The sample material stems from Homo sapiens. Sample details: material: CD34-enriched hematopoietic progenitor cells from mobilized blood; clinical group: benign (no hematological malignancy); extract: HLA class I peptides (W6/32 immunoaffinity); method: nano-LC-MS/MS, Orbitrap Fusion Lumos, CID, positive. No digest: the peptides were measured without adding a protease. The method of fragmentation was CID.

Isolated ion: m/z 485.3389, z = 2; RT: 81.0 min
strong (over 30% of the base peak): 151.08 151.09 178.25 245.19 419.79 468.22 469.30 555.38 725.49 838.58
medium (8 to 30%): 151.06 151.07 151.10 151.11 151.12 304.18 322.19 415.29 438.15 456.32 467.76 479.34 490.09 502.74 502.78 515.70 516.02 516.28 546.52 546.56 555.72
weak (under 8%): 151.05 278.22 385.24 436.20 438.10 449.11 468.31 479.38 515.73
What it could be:
1. KTLIVAVLL, 0.95
Theoretical neutral mass: 968.6634 Da
Mass error: -0.2 ppm
Cleavages seen: 4 of 8
Taxon: Homo sapiens
Observed mass: 968.663 Da
Residues the ladder does not order: K1-I4, A6-V7
Fragment annotation: 725.49 -> b7, 838.58 -> b8, 419.79 -> b8^2, 245.19 -> y2, 555.38 -> b5, 415.29 -> y4, 456.32 -> b4